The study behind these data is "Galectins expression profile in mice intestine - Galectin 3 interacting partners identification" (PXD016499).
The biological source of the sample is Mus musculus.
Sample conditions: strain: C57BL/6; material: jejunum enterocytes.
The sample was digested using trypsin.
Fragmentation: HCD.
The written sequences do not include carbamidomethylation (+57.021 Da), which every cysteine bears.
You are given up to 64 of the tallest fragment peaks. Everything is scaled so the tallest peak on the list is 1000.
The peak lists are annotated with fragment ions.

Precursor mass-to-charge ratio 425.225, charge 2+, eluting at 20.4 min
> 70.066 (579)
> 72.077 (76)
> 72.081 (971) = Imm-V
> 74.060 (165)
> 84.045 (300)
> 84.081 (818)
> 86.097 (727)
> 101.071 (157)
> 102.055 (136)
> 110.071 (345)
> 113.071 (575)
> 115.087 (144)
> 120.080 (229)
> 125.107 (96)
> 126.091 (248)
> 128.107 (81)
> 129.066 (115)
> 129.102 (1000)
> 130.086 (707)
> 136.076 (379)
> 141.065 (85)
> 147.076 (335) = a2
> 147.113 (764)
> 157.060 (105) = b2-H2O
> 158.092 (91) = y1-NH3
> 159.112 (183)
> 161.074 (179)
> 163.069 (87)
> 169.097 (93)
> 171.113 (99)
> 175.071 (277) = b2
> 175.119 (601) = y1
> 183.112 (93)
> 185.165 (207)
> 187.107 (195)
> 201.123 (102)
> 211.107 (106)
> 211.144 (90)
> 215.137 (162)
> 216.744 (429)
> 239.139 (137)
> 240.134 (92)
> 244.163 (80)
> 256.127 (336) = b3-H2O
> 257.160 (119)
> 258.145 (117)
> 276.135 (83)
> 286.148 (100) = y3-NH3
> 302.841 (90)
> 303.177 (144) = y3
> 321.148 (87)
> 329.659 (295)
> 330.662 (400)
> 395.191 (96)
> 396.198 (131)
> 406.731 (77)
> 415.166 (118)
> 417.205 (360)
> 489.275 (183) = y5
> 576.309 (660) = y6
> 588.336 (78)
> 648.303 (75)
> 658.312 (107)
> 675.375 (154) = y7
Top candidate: SSVSSVGAR
Posterior probability: 99%
PTMs: none
Elemental formula: C33H60N12O14
Intensity explained: 24%
Taxon: Mus musculus
Measured neutral mass: 848.435 Da
Residues whose order the peaks leave open: S5-V6, G7-A8